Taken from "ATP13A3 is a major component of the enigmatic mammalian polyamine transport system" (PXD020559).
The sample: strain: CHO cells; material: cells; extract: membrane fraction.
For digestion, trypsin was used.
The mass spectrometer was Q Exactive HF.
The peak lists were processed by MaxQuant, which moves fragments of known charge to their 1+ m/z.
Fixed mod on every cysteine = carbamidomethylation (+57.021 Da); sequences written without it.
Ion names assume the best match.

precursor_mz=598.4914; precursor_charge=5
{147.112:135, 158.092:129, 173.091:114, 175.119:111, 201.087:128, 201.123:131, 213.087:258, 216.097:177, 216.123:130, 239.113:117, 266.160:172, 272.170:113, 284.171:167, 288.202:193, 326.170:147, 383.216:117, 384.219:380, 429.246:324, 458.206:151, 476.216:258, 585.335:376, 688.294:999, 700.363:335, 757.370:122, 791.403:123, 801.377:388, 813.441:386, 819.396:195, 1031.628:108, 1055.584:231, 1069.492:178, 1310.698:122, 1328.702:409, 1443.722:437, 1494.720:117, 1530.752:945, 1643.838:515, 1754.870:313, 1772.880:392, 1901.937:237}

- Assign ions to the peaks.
  147.112	y1
173.091	int AE-CO
201.087	int AE
201.123	int LS
213.087	int PD
216.097	int TN
239.113	int TH
266.160	y2-H2O
284.171	y2
326.170	int PDL
458.206	b4-H2O
476.216	b4
585.335	y5
688.294	b6
700.363	y6
757.370	y13-NH3(2+)
801.377	b7
813.441	y7
1055.584	y9
1069.492	b10-H2O
1310.698	y11-H2O
1328.702	y11
1443.722	y12
1494.720	precursor(2+)
1530.752	y13
1643.838	y14
1754.870	y15-H2O
1772.880	y15
1901.937	y16

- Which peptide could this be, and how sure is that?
  KEMSPDLTNAEELSDCLNKLDSLTHK
Estimated confidence: 99%

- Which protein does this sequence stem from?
  Chloride channel CLIC-like protein 1 (Clcc1, A0A9J7FA35), residues 84 to 109 (not unique: other genes encoding it, 1).

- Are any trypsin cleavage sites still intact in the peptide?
  The missed-cleavage count is 2, with no cut after K1 and K19.

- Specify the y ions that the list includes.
  y1, y2, y5, y6, y7, y9, y11, y12, y13, y14, y15 and y16.